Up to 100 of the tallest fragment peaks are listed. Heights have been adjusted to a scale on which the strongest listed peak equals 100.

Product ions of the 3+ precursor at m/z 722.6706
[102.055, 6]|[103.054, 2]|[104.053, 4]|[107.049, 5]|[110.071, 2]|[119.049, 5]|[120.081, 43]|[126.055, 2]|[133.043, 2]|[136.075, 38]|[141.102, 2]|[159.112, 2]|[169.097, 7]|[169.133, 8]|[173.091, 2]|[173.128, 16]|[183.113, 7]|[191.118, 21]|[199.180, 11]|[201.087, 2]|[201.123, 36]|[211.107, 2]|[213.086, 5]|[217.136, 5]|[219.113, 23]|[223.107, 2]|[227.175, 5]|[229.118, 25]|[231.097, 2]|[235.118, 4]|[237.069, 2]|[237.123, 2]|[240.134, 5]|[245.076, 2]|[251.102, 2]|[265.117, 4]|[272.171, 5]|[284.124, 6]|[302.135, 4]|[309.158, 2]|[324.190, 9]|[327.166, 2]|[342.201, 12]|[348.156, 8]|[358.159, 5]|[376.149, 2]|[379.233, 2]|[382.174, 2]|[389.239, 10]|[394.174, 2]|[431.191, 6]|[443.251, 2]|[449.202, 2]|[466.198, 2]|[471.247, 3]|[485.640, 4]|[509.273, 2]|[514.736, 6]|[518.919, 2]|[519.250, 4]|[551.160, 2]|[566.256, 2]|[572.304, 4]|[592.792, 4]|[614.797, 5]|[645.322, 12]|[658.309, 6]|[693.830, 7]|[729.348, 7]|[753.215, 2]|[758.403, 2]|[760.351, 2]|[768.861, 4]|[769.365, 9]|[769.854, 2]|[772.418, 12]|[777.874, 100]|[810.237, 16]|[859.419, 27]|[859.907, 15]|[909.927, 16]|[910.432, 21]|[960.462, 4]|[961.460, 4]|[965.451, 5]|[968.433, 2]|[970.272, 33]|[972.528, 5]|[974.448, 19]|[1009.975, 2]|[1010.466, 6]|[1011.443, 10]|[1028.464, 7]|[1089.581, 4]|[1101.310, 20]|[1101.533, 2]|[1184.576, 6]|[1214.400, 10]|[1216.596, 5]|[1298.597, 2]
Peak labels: 102.06 -> imm. E, 120.08 -> imm. F, 133.04 -> imm. C(cam), 136.08 -> imm. Y, 141.10 -> internal PA-CO, 169.10 -> internal PA, 173.09 -> internal AE-CO, 173.13 -> internal SL-CO, 183.11 -> internal SL-H2O, 191.12 -> a2+, 201.09 -> internal AE, 201.12 -> internal SL, 213.09 -> internal ET-H2O, 219.11 -> b2+, 231.10 -> internal ET, 237.12 -> internal TY-CO, 240.13 -> internal PAA, 265.12 -> internal TY, 272.17 -> y2+, 284.12 -> internal AET-H2O, 302.14 -> internal AET, 327.17 -> internal PAAS, 348.16 -> b3+, 431.19 -> b4-H2O+, 449.20 -> b4+, 514.74 -> y9++, 614.80 -> y11++, 645.32 -> y5+, 658.31 -> y12++, 693.83 -> y13++, 729.35 -> y14++, 760.35 -> y6+, 768.86 -> y15-H2O++, 769.37 -> y15-NH3++, 777.87 -> y15++, 909.93 -> y17++, 910.43 -> y17++ isotope, 965.45 -> y18-H2O++, 974.45 -> y18++, 1009.98 -> y19++, 1010.47 -> y9-H2O+, 1011.44 -> y9-NH3+, 1028.46 -> y9+, 1298.60 -> y12-NH3+
Peptide: FAETYPAASSLPNGDC[Carbamidomethyl]GRPR
How sure: very strong
Other possibilities: none close
Formula: C92H140N28O31S
Calculated monoisotopic mass: 2164.9960 Da
Precursor error: -2.8 ppm
Matched intensity: 60%
Bonds covered: 13 of 19
Protein match: Adenylosuccinate synthetase isozyme 2 (ADSS2, P30520)
Location: 3-22
Protein's organism: Homo sapiens
Neutral mass: 2164.990 Da
Order not fixed by the main ion series: S10-L11, P12-G14, C16-R18, P19-R20

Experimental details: Sample species: Homo sapiens. Experimental condition: material: cultured cells; method: SILAC triplex (light, medium, heavy), Q Exactive HCD DDA; mixed cell types: embryonic stem cells, embryonic stem cell-derived MSC, bone marrow-derived MSC; extract: chromatin-bound protein fraction; fraction: 5. Fragmented by HCD.